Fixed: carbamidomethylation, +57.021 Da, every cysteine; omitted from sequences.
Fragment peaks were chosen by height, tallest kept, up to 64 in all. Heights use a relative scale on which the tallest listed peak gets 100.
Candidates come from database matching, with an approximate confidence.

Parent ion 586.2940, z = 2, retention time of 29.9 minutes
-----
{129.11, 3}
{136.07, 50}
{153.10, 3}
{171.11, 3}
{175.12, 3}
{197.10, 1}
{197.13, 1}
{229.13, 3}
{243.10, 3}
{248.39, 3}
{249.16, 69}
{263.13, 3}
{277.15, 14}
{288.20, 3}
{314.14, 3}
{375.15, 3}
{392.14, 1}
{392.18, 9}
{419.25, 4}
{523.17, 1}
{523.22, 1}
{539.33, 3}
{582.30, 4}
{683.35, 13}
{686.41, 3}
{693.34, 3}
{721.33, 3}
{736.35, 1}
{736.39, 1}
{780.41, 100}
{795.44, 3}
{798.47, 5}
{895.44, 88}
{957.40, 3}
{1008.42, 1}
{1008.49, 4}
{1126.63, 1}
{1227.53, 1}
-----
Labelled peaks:
y1 +R	175.12
y2 +I	288.20
y3 +M	419.25
y4 +Y	582.30
y5 +T	683.35
y6 +P	780.41
y7 +D	895.44
b2 +YI	277.15
b3 +D	392.18
a2	249.16
internal DPT	314.14
imm Y	136.07
Plausible peptides: {"YIDPTYMIR": "99%"}
Modified residues: none
Molecular formula: C54H82N12O15S
Calculated monoisotopic mass: 1170.5743 Da
Mass error: -0.8 ppm
Bond coverage: 7 of 8
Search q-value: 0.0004
Neutral mass: 1170.573 Da
Order taken from the database: Y1-I2

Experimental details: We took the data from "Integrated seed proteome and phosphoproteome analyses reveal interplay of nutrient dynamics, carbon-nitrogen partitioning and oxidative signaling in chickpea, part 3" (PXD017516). The material is from Cicer arietinum. Proteins were subjected to digestion with trypsin. Instrument = TripleTOF 6600.